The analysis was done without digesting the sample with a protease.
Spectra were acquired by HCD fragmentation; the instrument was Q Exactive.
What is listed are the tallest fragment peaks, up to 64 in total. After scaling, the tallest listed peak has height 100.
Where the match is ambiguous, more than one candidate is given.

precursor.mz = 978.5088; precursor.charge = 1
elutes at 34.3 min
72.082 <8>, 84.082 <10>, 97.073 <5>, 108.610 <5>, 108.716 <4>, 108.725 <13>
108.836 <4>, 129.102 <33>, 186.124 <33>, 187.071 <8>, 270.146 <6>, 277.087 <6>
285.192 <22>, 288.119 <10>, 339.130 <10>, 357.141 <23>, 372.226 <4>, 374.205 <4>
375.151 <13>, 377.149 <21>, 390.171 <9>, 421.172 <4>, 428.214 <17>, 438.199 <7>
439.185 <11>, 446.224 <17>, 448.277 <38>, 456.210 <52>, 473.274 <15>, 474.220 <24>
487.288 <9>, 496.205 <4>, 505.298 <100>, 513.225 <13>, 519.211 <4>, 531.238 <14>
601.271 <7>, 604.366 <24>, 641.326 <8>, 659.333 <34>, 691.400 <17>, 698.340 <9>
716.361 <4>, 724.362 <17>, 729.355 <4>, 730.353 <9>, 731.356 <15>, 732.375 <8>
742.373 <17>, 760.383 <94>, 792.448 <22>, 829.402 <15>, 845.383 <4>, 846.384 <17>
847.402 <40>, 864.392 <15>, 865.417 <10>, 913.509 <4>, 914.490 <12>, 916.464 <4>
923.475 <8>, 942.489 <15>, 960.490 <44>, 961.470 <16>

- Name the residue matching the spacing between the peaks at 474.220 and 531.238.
  gap=57.018; residue=glycine (G); residue mass=57.021

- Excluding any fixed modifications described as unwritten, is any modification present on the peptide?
  No, none.

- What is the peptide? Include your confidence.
  GETSVGKTSL (almost certain, 99%)

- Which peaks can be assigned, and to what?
  immonium V	72.08
immonium K-NH3	84.08
internal GK	186.12
b2	187.07
internal VGK	285.19
b3	288.12
internal SVGK	372.23
internal GKTS	374.21
b4	375.15
a5	446.22
y4	448.28
b5-H2O	456.21
b5	474.22
y5-H2O	487.29
y5	505.30
b6-H2O	513.23
b6	531.24
y6	604.37
b7-H2O	641.33
b7	659.33
y7	691.40
b8-H2O	742.37
b8	760.38
y8	792.45
b9-H2O	829.40
precursor-H2O	960.49